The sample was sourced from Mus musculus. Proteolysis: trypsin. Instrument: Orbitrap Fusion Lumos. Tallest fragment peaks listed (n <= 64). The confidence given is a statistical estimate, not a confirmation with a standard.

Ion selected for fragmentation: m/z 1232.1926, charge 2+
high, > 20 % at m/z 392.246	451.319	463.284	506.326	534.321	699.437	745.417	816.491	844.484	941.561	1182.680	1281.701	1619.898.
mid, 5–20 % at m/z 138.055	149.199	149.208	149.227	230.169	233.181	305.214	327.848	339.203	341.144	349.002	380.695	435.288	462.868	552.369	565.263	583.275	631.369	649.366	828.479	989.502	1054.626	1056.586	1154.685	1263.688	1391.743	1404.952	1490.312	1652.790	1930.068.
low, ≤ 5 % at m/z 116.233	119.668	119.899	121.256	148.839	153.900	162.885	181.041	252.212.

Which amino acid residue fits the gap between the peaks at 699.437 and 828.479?
A difference of 129.042 is observed; it matches glutamate (E), residue mass 129.043.

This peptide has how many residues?
A total of 18 residues.

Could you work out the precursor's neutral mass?
2462.371 Da, found by subtracting 1.00728 from the m/z and multiplying the difference by 2.

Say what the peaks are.
451.32 is y1+; 552.37 is y2+; 699.44 is y3+; 828.48 is y4+; 941.56 is y5+; 1056.59 is y6+; 1281.70 is y8+; 1619.90 is y11+; 1930.07 is y15+; 392.25 is b1+; 463.28 is b2+; 534.32 is b3+; 631.37 is b4+; 745.42 is b6+; 844.48 is b7+; 1054.63 is b9+; 1182.68 is b10+; 1263.69 is y8-H2O+; 1391.74 is y9-H2O+; 435.29 is a2+; 506.33 is a3+; 816.49 is a7+; 1154.69 is a10+; 339.20 is int PLQ; 341.14 is int PQD; 583.28 is int PQDLE; 305.21 is cleaved tag

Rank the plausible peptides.
- [+304.2071]-SAAPGGVPLQPQDLEFTK[+304.2071] - 99%

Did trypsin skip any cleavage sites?
No missed sites.